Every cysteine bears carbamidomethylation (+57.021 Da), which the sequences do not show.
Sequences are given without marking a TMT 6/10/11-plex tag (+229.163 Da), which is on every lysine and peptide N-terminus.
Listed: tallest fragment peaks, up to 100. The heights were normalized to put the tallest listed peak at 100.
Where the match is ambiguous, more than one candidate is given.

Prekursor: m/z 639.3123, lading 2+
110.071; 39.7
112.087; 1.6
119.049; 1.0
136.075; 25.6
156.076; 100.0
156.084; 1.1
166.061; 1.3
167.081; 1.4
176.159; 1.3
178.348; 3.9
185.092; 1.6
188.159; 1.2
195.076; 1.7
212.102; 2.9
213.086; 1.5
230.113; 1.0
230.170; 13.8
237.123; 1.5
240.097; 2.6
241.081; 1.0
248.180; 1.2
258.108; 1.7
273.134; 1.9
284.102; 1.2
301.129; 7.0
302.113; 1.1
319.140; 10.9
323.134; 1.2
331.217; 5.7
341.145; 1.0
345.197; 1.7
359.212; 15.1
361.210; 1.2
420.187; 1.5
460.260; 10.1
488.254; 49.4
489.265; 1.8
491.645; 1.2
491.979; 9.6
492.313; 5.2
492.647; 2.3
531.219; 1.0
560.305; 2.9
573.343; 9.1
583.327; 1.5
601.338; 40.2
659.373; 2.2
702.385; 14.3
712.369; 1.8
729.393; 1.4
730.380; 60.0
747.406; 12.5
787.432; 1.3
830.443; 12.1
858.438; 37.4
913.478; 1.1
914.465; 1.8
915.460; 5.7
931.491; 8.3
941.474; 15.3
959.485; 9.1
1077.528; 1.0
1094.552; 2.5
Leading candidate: EELEQTYH [near certain]
Molecular formula: C53[13C]4H85N12[15N]O20 | Monoisotopic mass: 1276.6138 Da | Matched intensity: 86% | Backbone bonds with an ion: 7 of 7 | Specificity: one end was not made by the enzyme | Residues whose order the peaks leave open: none
Marked peaks: imm H = 110.071, imm Y = 136.075, y1 = 156.076, internal QT-H2O = 212.102, internal QT = 230.113, tag ion = 230.170, internal EQ-H2O = 240.097, internal EQ = 258.108, y2-H2O = 301.129, y2 = 319.140, a1 = 331.217, b1 = 359.212, y3 = 420.187, a2 = 460.260, b2 = 488.254, y4-NH3 = 531.219, a3 = 573.343, b3-H2O = 583.327, b3 = 601.338, a4 = 702.385, b4-H2O = 712.369, b4 = 730.380, a5 = 830.443, b5 = 858.438, a6 = 931.491, b6-H2O = 941.474, b6 = 959.485

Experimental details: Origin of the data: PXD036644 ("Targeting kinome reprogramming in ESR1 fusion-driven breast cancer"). The study's record names Homo sapiens and Mus musculus. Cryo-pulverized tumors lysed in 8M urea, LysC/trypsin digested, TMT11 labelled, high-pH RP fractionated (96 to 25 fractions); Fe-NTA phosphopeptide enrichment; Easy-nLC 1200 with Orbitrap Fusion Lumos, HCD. The sample: material: patient-derived xenograft tumor; clinical group: ER-positive breast cancer; fraction: 04. Digested with trypsin. Frag. method: HCD.